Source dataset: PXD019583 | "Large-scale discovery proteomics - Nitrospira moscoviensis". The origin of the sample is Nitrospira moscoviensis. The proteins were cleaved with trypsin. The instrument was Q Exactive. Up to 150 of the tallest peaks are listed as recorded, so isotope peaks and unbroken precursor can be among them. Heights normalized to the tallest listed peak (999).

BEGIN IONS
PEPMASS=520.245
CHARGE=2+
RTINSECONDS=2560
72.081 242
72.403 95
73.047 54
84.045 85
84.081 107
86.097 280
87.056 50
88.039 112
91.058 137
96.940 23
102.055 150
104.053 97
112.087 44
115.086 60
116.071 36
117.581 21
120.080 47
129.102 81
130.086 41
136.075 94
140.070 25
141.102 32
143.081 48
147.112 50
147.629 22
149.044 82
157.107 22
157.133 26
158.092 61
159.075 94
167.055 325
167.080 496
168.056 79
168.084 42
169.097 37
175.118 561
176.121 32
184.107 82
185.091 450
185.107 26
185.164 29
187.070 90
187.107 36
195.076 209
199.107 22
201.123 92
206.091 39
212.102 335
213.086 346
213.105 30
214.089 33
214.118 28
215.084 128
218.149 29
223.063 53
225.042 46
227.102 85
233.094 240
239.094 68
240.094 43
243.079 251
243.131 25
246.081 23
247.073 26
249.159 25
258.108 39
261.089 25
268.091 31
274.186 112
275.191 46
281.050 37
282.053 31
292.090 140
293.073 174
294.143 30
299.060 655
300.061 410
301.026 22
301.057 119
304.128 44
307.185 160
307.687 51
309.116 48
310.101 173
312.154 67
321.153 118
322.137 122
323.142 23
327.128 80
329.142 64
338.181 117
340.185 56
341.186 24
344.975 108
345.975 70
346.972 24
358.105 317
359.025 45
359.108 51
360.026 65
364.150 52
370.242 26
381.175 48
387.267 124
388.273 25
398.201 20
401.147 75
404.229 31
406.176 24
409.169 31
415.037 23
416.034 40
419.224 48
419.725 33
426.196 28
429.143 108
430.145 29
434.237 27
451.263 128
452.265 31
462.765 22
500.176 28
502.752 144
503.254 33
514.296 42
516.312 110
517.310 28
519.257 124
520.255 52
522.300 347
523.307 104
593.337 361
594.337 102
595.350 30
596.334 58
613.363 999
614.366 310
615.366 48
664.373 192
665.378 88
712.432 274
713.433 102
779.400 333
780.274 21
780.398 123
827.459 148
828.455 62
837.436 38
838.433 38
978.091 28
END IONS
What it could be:
* EMDAAALYR [99%]
PTMs: none; Elemental formula: C44H70N12O15S; Monoisotopic mass: 1038.4804 Da; Cleavages seen: 7 of 8; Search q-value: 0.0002; Protein match: Uncharacterized protein (NITMOv2_2039, A0A0K2GBX7); Species: Nitrospira moscoviensis
What each peak is: 84.05 imm. E-H2O | 86.10 imm. L/I | 88.04 imm. D | 102.06 a1+ | 104.05 imm. M | 112.09 imm. R-NH3 | 136.08 imm. Y | 157.11 y1-H2O+ | 158.09 y1-NH3+ | 175.12 y1+ | 176.12 y1+ isotope | 214.12 int. AAA | 233.09 a2+ | 243.08 b2-H2O+ | 258.11 int. DAA | 261.09 b2+ | 321.15 y2-NH3+ | 329.14 int. DAAA | 338.18 y2+ | 358.11 b3-H2O+ | 359.11 b3-H2O+ isotope | 419.22 int. AALY | 429.14 b4-H2O+ | 430.15 b4-H2O+ isotope | 434.24 y3-NH3+ | 451.26 y3+ | 452.27 y3+ isotope | 500.18 b5-H2O+ | 522.30 y4+ | 523.31 y4+ isotope | 593.34 y5+ | 594.34 y5+ isotope | 664.37 y6+ | 665.38 y6+ isotope | 779.40 y7+ | 780.40 y7+ isotope
Likely also present: NPDVPELVR (2+, m/z 519.78): 212.10 b2+ | 274.19 y2+ | 327.13 b3+ | 387.27 y3+ | 426.20 b4+ | 516.31 y4+ | 613.36 y5+ | 712.43 y6+ | 827.46 y7+